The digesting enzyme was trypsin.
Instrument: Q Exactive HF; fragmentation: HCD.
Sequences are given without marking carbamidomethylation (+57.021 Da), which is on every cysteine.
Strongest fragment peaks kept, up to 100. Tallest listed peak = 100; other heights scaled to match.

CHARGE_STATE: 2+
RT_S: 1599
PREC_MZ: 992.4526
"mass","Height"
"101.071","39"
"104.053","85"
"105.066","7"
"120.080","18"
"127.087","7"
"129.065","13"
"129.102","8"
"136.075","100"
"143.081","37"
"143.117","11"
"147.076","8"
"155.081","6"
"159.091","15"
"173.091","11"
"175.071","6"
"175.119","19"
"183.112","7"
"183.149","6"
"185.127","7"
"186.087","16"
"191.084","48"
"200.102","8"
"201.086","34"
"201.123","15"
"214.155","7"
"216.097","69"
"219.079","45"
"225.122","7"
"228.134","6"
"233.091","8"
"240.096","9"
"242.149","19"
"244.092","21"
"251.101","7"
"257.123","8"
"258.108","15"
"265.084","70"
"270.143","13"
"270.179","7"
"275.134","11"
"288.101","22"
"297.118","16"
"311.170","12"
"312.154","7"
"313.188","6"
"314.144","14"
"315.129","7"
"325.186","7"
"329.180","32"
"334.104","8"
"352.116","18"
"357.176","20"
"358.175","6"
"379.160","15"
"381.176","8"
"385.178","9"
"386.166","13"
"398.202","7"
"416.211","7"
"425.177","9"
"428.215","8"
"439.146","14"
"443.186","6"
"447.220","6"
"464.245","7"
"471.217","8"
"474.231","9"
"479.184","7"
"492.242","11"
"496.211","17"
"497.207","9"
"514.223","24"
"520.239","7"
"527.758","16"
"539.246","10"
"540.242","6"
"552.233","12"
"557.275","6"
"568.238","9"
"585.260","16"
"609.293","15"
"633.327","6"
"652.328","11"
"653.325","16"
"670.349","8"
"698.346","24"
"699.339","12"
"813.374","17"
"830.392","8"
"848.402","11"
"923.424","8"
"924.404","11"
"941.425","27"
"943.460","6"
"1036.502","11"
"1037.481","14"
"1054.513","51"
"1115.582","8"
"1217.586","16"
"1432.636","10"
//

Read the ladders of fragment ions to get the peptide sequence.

The precursor m/z of 992.4526 at charge 2+ translates to a neutral mass of 1982.891 Da.

y ions, from the C-terminus, starting at water plus a proton (19.018):
y2 265.084: +246.066 = possibly D + M (order not shown)
y3 352.116: +87.032 = S
y4 439.146: +87.030 = S
y5 552.233: +113.087 = L/I
Difference between MH+ and the last y ion: 1431.66 = a gap that this step does not resolve

b ions, from the N-terminus, starting at a proton (1.007):
b2 201.086: +200.079 = possibly A + E (order not shown)
b3 258.108: +57.022 = G
b4 386.166: +128.058 = Q
b5 514.223: +128.057 = Q
b6 585.260: +71.037 = A
b7 698.346: +113.086 = L/I
b8 813.374: +115.028 = D
b9 941.425: +128.051 = Q
b10 1054.513: +113.088 = L/I
b11 1217.586: +163.073 = Y

Between the cleavages of b 1217.586 and y 552.233, by the precursor mass: 215.09 = possibly N + T, or Q + S (order not shown)

So far the sequence reads [200.079 Da]GQQALDQLY[215.09 Da]LSS[246.066 Da], with masses in place of the unread parts. L = Leu or Ile.

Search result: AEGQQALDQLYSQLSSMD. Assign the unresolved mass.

200.079 = AE (calculated 200.080)
215.09 = SQ (calculated 215.091)
246.066 = MD (calculated 246.067)
Its calculated mass is 1982.889 Da, and the precursor gives 1982.891.

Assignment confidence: very strong
Peak annotations: 265.084 [y2], 352.116 [y3], 439.146 [y4], 552.233 [y5], 201.086 [b2], 258.108 [b3], 386.166 [b4], 514.223 [b5], 585.260 [b6], 698.346 [b7], 813.374 [b8], 941.425 [b9], 1054.513 [b10], 1217.586 [b11], 334.104 [y3-H2O], 240.096 [b3-H2O], 496.211 [b5-H2O], 568.238 [b6-NH3], 923.424 [b9-H2O], 924.404 [b9-NH3], 1036.502 [b10-H2O], 1037.481 [b10-NH3], 173.091 [a2], 670.349 [a7], 147.076 [int SS-CO], 175.071 [int SS], 183.112 [int LS-H2O], 185.127 [int AL], 186.087 [int GQ], 191.084 [int SM-CO], 200.102 [int QA], 201.123 [int LS], 214.155 [int QL-CO], 216.097 [int SQ], 219.079 [int SM], 233.091 [int YS-H2O], 242.149 [int QL], 244.092 [int DQ], 251.101 [int YS], 257.123 [int QQ], 297.118 [int EGQ-H2O], 311.170 [int SQL-H2O], 313.188 [int QAL], 314.144 [int GQQ], 315.129 [int EGQ], 329.180 [int SQL], 357.176 [int LDQ], 379.160 [int YSQ], 416.211 [int SQLS], 428.215 [int QALD], 443.186 [int EGQQ], 492.242 [int QLYS], 520.239 [int DQLY], 101.071 [Imm-Q], 104.053 [Imm-M], 136.075 [Imm-Y]